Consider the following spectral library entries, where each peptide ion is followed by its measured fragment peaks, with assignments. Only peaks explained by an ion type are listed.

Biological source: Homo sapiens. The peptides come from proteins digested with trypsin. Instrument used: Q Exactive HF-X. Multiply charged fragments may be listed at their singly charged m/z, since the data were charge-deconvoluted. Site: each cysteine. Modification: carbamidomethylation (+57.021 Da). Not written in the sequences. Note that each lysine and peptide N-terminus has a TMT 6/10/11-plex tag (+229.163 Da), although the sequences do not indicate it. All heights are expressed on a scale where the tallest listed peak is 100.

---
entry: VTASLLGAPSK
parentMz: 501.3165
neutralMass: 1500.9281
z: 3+
mz_array: [230.170, 301.243, 329.238, 376.276, 430.286, 463.308, 473.328, 560.361, 570.343, 588.356, 673.446, 683.429, 688.420, 701.440, 871.545]
intensity_array: [69, 5, 9, 91, 11, 47, 22, 100, 35, 63, 11, 14, 13, 59, 11]
ann: ["tag ion", "a(1)", "b(1)", "y(1)", "b(2)", "y(2)", "a(3)", "y(3)", "b(4)-18", "b(4)", "a(5)", "b(5)-18", "y(5)", "b(5)", "b(7)"]
Match confidence: confident, 99%

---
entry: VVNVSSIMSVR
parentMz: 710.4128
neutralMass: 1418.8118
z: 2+
mz_array: [175.119, 230.170, 301.244, 329.239, 428.307, 542.351, 701.411, 779.410, 815.484, 910.558, 928.571, 992.521, 1059.611, 1091.589, 1146.642, 1419.824]
intensity_array: [6, 11, 3, 5, 2, 2, 1, 2, 2, 1, 1, 3, 1, 5, 2, 100]
ann: ["y(1)", "tag ion", "a(1)", "b(1)", "b(2)", "b(3)", "precursor-18^2", "y(7)", "b(6)", "b(7)-18", "b(7)", "y(9)", "b(8)", "y(10)", "b(9)", "precursor"]
Match confidence: confident, 99%

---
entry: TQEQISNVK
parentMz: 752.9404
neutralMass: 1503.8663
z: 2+
mz_array: [101.071, 230.170, 303.223, 331.217, 376.275, 431.281, 459.276, 475.345, 560.324, 588.319, 589.388, 676.419, 716.378, 743.935, 789.504, 801.467, 829.463, 916.493, 917.559, 1030.536, 1046.605, 1129.602, 1157.643, 1174.660, 1504.876]
intensity_array: [1, 24, 2, 7, 12, 1, 4, 4, 3, 7, 3, 12, 10, 4, 4, 1, 5, 3, 3, 7, 2, 4, 1, 2, 100]
ann: ["immonium Q", "tag ion", "a(1)", "b(1)", "y(1)", "a(2)", "b(2)", "y(2)", "a(3)", "b(3)", "y(3)", "y(4)", "b(4)", "precursor-18^2", "y(5)", "a(5)", "b(5)", "b(6)", "y(6)", "b(7)", "y(7)", "b(8)", "y(8)-17", "y(8)", "precursor"]
Match confidence: confident, 99%

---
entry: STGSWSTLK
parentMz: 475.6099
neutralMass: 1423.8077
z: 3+
mz_array: [159.092, 230.170, 317.202, 376.275, 489.360, 534.308, 544.292, 562.303, 590.408, 677.439, 720.388, 748.383, 817.404]
intensity_array: [68, 55, 5, 100, 34, 20, 11, 50, 16, 11, 5, 6, 4]
ann: ["immonium W", "tag ion", "b(1)", "y(1)", "y(2)", "a(4)", "b(4)-18", "b(4)", "y(3)", "y(4)", "a(5)", "b(5)", "b(6)-18"]
Match confidence: confident, 99%